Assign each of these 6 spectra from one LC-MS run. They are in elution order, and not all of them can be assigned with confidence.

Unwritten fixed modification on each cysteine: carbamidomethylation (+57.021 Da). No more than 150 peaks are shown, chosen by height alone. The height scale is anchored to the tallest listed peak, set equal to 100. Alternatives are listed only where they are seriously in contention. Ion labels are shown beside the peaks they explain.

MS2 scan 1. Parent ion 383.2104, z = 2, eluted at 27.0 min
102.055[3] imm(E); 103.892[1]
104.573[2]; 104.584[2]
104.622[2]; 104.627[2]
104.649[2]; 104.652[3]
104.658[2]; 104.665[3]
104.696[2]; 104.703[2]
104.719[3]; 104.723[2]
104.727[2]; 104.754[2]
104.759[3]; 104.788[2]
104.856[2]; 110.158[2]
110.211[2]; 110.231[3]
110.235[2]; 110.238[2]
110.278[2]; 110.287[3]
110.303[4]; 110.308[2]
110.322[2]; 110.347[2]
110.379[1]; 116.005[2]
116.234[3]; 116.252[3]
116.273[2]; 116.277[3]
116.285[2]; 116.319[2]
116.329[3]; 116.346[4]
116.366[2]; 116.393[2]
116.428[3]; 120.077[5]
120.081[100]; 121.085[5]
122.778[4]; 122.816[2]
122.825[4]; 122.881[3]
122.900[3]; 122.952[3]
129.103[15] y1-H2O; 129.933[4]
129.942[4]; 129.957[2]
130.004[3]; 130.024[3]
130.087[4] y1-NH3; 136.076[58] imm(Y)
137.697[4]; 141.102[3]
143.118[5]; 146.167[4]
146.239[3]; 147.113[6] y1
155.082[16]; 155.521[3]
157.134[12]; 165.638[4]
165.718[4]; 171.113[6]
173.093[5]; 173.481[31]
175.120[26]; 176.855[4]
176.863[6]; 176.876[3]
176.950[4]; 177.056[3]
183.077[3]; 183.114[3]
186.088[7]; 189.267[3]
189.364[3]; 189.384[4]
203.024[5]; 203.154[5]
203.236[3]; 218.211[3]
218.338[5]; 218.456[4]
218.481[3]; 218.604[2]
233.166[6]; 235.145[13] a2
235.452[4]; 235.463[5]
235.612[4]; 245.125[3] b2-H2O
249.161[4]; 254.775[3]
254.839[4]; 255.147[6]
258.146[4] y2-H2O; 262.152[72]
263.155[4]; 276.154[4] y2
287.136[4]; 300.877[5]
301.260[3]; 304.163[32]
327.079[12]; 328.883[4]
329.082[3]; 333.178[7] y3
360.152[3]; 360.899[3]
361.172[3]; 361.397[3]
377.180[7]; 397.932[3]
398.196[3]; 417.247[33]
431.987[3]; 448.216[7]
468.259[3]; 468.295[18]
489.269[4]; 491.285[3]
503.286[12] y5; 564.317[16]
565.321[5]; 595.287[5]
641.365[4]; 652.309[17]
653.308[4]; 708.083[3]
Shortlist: {"YVGIGEK": 0.60}

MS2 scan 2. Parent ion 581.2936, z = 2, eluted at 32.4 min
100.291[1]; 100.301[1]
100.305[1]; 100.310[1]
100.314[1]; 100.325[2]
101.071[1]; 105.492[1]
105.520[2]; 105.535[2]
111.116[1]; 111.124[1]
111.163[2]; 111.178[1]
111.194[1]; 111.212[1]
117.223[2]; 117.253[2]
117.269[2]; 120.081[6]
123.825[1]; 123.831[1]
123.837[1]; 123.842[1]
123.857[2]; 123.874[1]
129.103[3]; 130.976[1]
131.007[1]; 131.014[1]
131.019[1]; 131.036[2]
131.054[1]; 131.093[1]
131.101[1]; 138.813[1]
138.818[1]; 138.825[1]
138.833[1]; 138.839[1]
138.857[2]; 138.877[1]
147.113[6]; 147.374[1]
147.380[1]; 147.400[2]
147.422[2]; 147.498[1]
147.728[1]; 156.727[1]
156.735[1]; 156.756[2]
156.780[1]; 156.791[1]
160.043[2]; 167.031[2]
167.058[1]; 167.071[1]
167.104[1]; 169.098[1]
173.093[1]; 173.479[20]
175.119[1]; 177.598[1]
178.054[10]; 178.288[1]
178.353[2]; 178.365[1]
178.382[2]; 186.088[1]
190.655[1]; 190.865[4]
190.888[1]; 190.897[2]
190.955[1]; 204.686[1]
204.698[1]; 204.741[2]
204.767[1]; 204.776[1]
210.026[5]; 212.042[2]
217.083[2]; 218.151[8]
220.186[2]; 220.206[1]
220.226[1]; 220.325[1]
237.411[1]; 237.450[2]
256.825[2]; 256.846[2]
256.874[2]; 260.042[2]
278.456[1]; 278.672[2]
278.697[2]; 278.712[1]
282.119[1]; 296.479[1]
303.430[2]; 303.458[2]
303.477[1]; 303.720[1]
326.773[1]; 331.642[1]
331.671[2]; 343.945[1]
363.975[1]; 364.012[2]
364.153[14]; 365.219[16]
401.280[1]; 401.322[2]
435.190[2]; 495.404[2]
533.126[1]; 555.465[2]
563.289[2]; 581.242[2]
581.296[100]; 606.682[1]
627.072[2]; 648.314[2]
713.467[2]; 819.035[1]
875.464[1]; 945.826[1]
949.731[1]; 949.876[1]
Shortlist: unassigned

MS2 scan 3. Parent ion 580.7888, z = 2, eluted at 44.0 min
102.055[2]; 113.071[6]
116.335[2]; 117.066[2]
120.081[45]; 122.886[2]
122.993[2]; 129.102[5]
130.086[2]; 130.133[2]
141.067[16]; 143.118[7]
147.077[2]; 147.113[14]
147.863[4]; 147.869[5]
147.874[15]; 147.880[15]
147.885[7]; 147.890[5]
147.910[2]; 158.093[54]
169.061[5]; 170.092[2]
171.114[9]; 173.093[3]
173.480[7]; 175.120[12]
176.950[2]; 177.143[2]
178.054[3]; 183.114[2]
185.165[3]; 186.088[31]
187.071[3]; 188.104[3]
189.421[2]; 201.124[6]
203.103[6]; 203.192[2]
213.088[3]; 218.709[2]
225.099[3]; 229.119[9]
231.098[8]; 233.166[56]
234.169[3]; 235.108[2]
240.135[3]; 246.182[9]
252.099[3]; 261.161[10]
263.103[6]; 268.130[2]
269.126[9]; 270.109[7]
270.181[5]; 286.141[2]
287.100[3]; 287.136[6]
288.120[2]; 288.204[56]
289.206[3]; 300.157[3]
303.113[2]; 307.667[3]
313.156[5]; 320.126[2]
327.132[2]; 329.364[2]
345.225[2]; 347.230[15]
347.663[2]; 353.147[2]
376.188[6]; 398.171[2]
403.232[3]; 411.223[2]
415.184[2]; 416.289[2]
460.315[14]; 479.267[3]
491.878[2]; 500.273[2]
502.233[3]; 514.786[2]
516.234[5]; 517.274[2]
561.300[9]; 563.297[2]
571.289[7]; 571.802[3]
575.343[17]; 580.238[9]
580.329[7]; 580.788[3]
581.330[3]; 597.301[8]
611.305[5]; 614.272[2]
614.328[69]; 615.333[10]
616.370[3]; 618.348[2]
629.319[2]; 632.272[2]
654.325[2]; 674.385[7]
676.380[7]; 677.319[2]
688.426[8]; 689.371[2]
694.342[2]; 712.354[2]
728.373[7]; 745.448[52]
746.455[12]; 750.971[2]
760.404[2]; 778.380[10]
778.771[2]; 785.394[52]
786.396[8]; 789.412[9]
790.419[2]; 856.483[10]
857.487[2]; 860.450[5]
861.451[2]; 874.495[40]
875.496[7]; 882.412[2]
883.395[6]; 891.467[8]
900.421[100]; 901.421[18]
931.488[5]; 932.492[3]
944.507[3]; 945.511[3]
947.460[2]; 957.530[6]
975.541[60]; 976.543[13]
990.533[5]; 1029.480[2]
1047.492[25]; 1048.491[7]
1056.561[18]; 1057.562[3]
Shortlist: unassigned
Part of the spectrum fits: NATEGLDLTVK (2+, m/z 580.81): 147.113 y1 | 186.088 b2 | 246.182 y2 | 287.136 b3 | 347.230 y3 | 460.315 y4 | 575.343 y5 | 688.426 y6 | 745.448 y7 | 975.541 y9

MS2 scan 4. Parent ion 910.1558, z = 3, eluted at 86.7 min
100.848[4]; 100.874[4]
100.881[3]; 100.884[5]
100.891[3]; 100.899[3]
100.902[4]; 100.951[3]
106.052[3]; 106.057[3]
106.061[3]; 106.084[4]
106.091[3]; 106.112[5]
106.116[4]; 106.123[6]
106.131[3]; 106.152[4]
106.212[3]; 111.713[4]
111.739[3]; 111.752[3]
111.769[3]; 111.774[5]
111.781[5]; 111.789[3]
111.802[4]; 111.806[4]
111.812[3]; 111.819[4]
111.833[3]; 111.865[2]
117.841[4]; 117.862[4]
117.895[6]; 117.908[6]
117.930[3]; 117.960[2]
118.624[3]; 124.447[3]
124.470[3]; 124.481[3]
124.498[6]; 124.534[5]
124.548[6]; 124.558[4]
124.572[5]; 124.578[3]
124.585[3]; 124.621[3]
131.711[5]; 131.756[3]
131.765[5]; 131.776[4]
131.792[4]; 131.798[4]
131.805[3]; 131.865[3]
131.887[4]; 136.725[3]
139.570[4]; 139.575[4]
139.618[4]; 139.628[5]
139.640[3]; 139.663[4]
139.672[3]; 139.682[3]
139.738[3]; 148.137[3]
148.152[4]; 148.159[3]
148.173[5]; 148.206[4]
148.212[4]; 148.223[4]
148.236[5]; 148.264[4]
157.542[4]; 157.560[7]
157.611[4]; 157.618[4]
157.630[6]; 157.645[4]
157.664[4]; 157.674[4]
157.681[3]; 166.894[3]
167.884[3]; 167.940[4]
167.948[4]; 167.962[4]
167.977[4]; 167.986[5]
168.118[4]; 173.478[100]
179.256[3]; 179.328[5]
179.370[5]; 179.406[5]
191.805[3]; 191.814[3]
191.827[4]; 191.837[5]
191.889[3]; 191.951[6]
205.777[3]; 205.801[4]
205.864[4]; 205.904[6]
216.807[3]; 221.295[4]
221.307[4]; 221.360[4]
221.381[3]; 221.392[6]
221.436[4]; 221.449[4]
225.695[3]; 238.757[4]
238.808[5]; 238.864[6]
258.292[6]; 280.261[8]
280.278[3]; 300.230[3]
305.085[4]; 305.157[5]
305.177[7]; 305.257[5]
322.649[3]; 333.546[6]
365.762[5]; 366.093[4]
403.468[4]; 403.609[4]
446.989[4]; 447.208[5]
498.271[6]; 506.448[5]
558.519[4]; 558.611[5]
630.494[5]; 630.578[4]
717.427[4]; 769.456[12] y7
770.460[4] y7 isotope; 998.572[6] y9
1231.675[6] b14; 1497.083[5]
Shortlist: {"ALLGAEGPSGPAPLPETTATQPALLEAR": 0.50}

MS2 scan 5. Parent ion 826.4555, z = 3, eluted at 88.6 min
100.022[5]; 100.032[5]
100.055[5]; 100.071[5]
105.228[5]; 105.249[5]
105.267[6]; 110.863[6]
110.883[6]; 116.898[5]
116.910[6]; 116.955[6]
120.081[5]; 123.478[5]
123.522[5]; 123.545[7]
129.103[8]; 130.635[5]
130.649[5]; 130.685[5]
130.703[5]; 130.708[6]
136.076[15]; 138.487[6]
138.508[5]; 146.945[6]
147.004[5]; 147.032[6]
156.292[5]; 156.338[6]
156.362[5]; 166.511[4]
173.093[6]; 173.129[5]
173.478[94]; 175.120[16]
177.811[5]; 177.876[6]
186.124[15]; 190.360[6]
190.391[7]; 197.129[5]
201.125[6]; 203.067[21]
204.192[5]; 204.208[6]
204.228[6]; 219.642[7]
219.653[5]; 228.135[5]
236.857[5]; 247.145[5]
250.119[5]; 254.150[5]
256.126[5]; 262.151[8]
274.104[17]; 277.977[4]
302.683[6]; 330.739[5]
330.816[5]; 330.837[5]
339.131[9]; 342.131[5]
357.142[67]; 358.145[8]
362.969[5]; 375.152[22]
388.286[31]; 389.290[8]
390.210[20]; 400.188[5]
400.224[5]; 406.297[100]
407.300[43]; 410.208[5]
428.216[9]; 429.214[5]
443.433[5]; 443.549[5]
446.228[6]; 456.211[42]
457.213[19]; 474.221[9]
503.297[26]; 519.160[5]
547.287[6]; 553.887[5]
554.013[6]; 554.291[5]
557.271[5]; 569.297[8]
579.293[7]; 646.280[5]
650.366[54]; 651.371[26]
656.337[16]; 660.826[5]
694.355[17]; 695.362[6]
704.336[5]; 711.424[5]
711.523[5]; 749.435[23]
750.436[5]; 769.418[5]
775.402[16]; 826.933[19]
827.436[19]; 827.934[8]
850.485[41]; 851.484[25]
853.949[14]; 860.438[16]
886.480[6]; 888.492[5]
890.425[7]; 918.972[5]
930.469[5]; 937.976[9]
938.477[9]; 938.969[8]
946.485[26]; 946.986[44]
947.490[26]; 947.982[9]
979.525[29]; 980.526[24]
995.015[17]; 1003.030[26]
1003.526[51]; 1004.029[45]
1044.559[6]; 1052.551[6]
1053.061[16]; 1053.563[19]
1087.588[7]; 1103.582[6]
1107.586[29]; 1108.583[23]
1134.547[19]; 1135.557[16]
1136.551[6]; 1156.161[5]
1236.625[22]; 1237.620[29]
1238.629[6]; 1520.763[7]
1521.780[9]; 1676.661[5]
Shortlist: no peptide assigned
Part of the spectrum fits: SDATVIGEGKGQVEQETVFLQSR (3+, m/z 826.75): 175.120 y1 | 203.067 b2 | 262.151 y2 | 274.104 b3 | 375.152 b4 | 390.210 y3 | 474.221 b5 | 503.297 y4 | 650.366 y5 | 749.435 y6 | 979.525 y8 | 1107.586 y9 | 1236.625 y10 | 1520.763 y13

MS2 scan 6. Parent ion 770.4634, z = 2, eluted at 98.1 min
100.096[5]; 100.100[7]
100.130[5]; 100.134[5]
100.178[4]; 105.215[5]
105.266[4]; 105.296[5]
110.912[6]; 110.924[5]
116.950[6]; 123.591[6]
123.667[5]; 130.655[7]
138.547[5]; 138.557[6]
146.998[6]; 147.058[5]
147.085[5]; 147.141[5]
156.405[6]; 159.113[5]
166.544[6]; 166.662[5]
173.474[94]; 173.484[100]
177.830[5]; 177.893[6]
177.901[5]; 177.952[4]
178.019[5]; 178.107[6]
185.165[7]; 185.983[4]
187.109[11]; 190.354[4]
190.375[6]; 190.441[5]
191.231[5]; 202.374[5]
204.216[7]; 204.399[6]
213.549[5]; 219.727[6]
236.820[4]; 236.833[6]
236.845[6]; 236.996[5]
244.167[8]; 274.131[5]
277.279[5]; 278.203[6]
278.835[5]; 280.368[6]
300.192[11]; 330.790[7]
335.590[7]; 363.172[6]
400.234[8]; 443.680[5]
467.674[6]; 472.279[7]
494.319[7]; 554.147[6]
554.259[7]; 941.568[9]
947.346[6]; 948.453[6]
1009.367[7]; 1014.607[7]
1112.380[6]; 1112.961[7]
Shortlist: none found

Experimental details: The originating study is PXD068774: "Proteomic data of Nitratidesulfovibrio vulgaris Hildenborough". Sample organism: Nitratidesulfovibrio vulgaris str. Hildenborough. Recorded for this sample: strain: Hildenborough DSM 644; material: whole cell pellet; treatment: no sulfamethoxazole; dose: 0 µM; medium: hydrogen, acetate, sulfate; time: day 31, late stationary phase; extract: tryptic digest of crude extract. The protein sample was treated with trypsin for digestion. The fragmentation method was HCD, and the measurements were made on Orbitrap Fusion.